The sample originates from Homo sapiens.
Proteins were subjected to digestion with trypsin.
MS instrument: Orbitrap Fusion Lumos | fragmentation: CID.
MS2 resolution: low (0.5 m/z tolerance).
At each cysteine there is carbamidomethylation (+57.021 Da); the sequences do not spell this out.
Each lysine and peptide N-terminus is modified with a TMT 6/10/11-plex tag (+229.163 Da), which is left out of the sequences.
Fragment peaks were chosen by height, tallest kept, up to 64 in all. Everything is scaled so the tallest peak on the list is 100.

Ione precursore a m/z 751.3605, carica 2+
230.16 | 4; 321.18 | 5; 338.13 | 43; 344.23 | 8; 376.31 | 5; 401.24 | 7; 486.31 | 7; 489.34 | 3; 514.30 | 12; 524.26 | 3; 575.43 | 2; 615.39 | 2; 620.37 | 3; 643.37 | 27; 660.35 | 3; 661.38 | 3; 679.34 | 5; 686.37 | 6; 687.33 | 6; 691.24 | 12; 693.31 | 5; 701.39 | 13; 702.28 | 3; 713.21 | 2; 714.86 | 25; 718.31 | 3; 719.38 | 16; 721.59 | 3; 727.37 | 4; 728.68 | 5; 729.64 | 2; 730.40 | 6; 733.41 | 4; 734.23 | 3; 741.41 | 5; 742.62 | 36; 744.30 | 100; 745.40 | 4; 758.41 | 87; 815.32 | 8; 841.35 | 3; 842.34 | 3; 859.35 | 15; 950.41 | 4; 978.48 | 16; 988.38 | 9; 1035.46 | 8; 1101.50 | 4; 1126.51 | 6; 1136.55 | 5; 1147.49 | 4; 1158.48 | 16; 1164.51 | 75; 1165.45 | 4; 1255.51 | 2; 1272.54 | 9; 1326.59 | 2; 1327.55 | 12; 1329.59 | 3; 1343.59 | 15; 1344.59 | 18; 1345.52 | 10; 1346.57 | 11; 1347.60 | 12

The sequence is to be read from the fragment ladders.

A neutral mass of 1500.706 Da follows from the precursor at m/z 751.3605 with charge 2+.

Starting from water plus a proton (19.018), the y series reads from the C-terminus:
y2 338.13: +319.11 = a gap that fits R + Y (order open)
y? 524.26: +186.13 = a gap that fits W, or A + D, or E + G, or S + V (order open)
y? 744.30: +220.04 = a gap that fits G + Y (order open)
y? 859.35: +115.05 = D
y? 988.38: +129.03 = E
y? 1101.50: +113.12 = L/I
y? 1158.48: +56.98 = G
From the final y ion to the full peptide (MH+): 343.23 = N with the terminal +229.16

b ladder (N-terminus first), start = proton (1.007):
b1 344.23: +343.22 = N with the terminal +229.16
b2 401.24: +57.01 = G
b3 514.30: +113.06 = L/I
b4 643.37: +129.07 = E
b5 758.41: +115.04 = D
b6 815.32: +56.91 = G
b7 978.48: +163.16 = Y
b8 1035.46: +56.98 = G
b9 1164.51: +129.05 = E
b10 1327.55: +163.04 = Y
Between the last b ion and the whole peptide (MH+ - H2O): 156.15 = R

Peptide: NGLEDGYGEYR | calculated mass: 1500.705 Da. The mass differences alone cannot distinguish L from I.

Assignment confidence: confident, 99%
Peak labels: 321.18 y2-NH3 | 338.13 y2 | 344.23 b1 | 401.24 b2 | 486.31 a3 | 514.30 b3 | 524.26 y4 | 615.39 a4 | 643.37 b4 | 727.37 y6-NH3 | 730.40 a5 | 741.41 b5-NH3 | 742.62 precursor-H2O^2+ | 744.30 y6 | 745.40 y6 isotope | 758.41 b5 | 815.32 b6 | 841.35 y7-H2O | 842.34 y7-NH3 | 859.35 y7 | 950.41 a7 | 978.48 b7 | 988.38 y8 | 1035.46 b8 | 1101.50 y9 | 1136.55 a9 | 1147.49 b9-NH3 | 1158.48 y10 | 1164.51 b9 | 1165.45 b9 isotope | 1327.55 b10